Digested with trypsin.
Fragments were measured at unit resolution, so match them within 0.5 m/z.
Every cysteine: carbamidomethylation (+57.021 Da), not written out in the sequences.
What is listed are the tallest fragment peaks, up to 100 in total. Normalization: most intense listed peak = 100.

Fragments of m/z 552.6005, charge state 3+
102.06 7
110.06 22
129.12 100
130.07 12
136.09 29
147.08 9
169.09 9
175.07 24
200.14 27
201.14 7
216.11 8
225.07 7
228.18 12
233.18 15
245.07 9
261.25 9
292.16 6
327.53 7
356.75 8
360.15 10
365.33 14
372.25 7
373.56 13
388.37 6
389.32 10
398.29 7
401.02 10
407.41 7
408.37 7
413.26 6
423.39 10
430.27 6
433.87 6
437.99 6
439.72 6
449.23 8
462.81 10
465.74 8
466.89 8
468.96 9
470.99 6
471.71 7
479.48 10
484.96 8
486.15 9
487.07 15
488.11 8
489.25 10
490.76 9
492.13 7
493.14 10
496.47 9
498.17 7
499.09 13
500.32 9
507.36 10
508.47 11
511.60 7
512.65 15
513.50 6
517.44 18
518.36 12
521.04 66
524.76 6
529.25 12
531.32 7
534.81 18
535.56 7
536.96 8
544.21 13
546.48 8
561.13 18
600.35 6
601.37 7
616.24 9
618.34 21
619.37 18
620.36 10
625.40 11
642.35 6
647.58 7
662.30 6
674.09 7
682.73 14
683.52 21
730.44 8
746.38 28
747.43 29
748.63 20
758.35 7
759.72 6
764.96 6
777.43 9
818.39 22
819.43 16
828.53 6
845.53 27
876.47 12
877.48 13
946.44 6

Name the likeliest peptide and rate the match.
YKDESSKAQTEVDR (99%)

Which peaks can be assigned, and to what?
175.07 = y1 +R, 389.32 = y3 +VD, 747.43 = y6 +QTE, 818.39 = y7 +A, 946.44 = y8 +K, 517.44 = y9^2 +S, 292.16 = b2 +YK, 407.41 = b3 +D, 372.25 = y3-17, 601.37 = y5-18, 625.40 = y11^2 or b11-18^2, 136.09 = Imm-Y